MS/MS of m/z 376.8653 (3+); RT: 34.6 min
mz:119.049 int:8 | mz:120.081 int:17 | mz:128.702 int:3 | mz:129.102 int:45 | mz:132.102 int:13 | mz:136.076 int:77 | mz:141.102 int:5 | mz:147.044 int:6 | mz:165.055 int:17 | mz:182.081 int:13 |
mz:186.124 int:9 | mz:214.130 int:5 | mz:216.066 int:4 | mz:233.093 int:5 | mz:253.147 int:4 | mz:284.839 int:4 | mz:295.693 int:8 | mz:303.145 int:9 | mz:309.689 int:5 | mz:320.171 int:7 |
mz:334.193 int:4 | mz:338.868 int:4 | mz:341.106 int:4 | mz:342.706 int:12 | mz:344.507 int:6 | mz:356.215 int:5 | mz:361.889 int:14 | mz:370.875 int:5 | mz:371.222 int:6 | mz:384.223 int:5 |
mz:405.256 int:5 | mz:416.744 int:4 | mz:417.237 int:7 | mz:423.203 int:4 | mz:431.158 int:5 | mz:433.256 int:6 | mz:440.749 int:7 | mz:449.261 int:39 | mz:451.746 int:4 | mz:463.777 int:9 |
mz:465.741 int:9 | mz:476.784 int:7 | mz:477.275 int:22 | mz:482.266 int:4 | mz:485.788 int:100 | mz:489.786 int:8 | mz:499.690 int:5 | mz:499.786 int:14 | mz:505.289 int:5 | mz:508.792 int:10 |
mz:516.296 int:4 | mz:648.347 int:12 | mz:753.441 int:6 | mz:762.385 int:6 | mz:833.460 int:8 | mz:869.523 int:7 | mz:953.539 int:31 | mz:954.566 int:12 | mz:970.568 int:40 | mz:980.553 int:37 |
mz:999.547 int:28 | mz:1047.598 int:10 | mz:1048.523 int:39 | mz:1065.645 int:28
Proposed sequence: GKYRITNNY
Match confidence: 99%
Mods: none; Elemental formula: C50H77N15O15; Theoretical neutral mass: 1127.5724 Da; Explained intensity: 17%; Backbone bonds with an ion: 5 of 8; From protein: Myomesin-3 (MYOM3, Q5VTT5); Protein positions: 202-210
Identified fragments: {"182.08": "y1+", "186.12": "b2+", "505.29": "b4+", "253.15": "b4++", "309.69": "b5++", "833.46": "b7+", "417.24": "b7++", "762.39": "y6-H2O+", "465.74": "b8-NH3++", "136.08": "imm(Y)"}

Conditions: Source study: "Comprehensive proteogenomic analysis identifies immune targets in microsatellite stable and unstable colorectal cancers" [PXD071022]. Taxonomy: Homo sapiens. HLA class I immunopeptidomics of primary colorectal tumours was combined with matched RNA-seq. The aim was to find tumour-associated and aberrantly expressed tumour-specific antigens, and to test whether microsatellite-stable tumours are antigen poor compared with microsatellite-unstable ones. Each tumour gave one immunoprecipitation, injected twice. Conditions of this sample: material: primary tumor tissue (colon); clinical group: colorectal adenocarcinoma; extract: HLA class I peptides (W6/32 immunoprecipitation). The peptides under study were measured in the absence of a protease digestion step. Which instrument? Orbitrap Ascend.